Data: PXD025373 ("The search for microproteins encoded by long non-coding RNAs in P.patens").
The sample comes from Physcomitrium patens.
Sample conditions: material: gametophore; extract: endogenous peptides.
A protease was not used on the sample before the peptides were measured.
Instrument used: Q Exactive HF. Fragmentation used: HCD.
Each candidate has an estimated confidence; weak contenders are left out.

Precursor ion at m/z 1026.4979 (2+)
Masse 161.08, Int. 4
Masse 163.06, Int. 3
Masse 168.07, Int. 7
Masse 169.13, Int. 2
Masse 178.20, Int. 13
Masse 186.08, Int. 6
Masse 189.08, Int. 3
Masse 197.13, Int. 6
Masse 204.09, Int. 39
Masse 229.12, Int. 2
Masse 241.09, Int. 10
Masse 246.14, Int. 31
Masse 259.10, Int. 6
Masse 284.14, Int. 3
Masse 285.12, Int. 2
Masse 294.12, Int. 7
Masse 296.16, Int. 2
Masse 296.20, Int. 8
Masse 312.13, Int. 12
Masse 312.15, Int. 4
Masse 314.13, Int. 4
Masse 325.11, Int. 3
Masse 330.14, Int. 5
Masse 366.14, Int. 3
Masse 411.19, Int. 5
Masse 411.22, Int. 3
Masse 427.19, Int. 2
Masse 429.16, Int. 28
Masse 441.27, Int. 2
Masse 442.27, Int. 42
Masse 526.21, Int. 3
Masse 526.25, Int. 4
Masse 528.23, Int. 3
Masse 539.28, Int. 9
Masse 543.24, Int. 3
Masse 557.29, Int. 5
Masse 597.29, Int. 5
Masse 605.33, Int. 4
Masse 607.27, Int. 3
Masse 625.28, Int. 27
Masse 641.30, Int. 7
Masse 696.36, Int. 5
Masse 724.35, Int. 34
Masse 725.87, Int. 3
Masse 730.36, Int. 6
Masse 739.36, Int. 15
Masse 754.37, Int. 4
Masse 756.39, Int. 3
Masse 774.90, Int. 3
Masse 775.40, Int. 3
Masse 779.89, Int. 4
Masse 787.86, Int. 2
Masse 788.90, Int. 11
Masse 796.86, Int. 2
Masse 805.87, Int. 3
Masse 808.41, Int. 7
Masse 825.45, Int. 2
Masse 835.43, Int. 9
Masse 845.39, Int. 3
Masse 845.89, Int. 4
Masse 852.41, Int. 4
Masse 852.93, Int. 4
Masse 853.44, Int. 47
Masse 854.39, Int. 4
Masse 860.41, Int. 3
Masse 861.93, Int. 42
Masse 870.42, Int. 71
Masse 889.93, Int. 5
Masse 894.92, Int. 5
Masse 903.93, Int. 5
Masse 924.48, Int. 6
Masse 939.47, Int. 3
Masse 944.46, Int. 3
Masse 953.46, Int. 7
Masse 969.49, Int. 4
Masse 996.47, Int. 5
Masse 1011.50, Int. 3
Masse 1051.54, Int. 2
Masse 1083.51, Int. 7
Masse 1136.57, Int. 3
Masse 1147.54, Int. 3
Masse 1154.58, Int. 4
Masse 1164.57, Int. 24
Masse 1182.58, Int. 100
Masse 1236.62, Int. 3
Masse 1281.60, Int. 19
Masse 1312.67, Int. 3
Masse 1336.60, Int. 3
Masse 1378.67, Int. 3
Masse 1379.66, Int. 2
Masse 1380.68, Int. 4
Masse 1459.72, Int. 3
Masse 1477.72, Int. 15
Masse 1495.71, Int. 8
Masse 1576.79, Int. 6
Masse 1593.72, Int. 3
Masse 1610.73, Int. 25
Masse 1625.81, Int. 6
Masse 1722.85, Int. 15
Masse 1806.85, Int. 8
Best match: GNSAPPTDKQSVPTDDPVVQ (99%)
PTMs: none
Molecular formula: C86H138N24O34
Precursor mass error: +0.3 ppm
Explained intensity: 61%
Backbone bonds with an ion: 12 of 19
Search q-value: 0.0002
Protein's organism: Physcomitrium patens
Observed mass: 2050.981 Da
Peak labels: {"169.13": "internal-VP-CO", "197.13": "internal-VP", "229.12": "y2-NH3", "241.09": "b3-H2O", "246.14": "y2", "259.10": "b3", "296.16": "internal-PPT", "296.20": "internal-PVV", "312.13": "b4-H2O", "312.15": "internal-DPV", "314.13": "internal-PTD", "330.14": "b4", "411.19": "internal-PPTD", "411.22": "internal-DPVV", "429.16": "internal-PTDD", "442.27": "y4", "526.21": "internal-PTDDP", "539.28": "y5-H2O", "557.29": "y5", "625.28": "internal-PTDDPV", "796.86": "b16-H2O 2+", "805.87": "b16 2+", "845.39": "b17-H2O 2+", "845.89": "b17-NH3 2+", "852.41": "y8-H2O", "852.93": "y16-H2O 2+", "861.93": "y16 2+", "870.42": "y8", "894.92": "b18-H2O 2+", "903.93": "b18 2+", "944.46": "b19-H2O 2+", "953.46": "b19 2+", "969.49": "y9", "996.47": "b10", "1083.51": "b11", "1154.58": "a12", "1164.57": "b12-H2O", "1182.58": "b12", "1312.67": "y12", "1380.68": "b14", "1495.71": "b15", "1593.72": "b16-NH3", "1610.73": "b16", "1625.81": "y15", "1722.85": "y16", "1806.85": "b18"}